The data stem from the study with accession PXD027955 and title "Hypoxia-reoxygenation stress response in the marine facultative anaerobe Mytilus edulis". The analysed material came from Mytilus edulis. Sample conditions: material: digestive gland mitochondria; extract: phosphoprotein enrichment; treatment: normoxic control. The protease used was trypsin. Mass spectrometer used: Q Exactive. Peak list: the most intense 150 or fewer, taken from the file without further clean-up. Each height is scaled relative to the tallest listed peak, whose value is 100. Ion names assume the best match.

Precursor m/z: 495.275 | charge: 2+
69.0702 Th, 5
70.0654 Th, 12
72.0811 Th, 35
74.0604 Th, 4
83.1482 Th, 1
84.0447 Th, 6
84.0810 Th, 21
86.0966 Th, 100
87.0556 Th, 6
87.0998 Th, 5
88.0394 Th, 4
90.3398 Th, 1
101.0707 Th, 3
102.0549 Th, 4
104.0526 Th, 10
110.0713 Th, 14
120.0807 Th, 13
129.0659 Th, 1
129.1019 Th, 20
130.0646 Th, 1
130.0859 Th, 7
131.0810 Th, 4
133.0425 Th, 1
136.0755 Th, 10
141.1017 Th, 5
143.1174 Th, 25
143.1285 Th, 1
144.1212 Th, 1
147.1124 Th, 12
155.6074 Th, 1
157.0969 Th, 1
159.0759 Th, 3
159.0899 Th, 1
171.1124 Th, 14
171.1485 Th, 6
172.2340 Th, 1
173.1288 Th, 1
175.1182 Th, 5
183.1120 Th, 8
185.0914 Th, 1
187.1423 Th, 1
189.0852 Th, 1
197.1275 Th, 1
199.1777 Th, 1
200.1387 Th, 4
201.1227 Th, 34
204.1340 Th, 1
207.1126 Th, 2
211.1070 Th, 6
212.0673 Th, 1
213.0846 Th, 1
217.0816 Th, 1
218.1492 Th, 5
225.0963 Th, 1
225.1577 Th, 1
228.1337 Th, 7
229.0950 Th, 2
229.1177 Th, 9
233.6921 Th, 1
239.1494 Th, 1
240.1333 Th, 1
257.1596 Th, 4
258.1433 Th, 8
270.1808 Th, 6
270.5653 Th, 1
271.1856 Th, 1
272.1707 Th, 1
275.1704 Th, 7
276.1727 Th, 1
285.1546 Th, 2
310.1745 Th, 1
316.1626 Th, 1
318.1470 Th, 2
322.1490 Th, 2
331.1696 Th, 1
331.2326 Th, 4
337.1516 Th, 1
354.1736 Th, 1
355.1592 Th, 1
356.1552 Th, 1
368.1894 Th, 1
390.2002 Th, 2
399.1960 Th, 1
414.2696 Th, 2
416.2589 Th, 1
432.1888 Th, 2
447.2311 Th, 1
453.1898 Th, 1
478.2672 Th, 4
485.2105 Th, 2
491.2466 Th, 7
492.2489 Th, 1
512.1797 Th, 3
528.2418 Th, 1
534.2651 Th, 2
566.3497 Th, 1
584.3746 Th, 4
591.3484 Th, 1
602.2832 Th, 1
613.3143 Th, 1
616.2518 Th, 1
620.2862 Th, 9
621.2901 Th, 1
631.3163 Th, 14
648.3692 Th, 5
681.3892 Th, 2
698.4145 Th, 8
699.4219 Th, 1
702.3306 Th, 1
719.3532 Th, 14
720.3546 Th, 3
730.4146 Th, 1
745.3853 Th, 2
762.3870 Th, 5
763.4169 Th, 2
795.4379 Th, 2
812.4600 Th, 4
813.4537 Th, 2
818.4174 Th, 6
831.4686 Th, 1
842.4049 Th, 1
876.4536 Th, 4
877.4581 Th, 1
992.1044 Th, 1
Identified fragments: 147.1124 (y1), 218.1492 (y2), 331.2326 (y3), 478.2672 (y4), 591.3484 (y5), 648.3692 (y6), 876.4536 (y8), 228.1337 (b2), 399.1960 (b4), 129.1019 (y1-H2O), 130.0859 (y1-NH3), 201.1227 (y2-NH3), 414.2696 (y4-CH4SO), 584.3746 (y6-CH4SO), 698.4145 (y7-CH4SO), 745.3853 (y7-NH3), 812.4600 (y8-CH4SO), 211.1070 (b2-NH3), 200.1387 (a2), 285.1546 (internal NGL), 318.1470 (internal GLM(ox)), 432.1888 (internal NGLM(ox)), 84.0810 (imm(K-NH3)), 86.0966 (imm(L/I)), 87.0556 (imm(N)), 104.0526 (imm(M)), 87.0998 (imm(L/I) M+1), 699.4219 (y7-CH4SO M+1), 877.4581 (y8 M+1)
Proposed peptide: INNGLM(ox)IAK
Reliability: almost certain
Could also be: nothing close
Elemental formula: C42H76N12O13S
Calculated mass: 988.5376 Da
Bonds covered: 8 of 8
Precursor neutral mass: 988.535 Da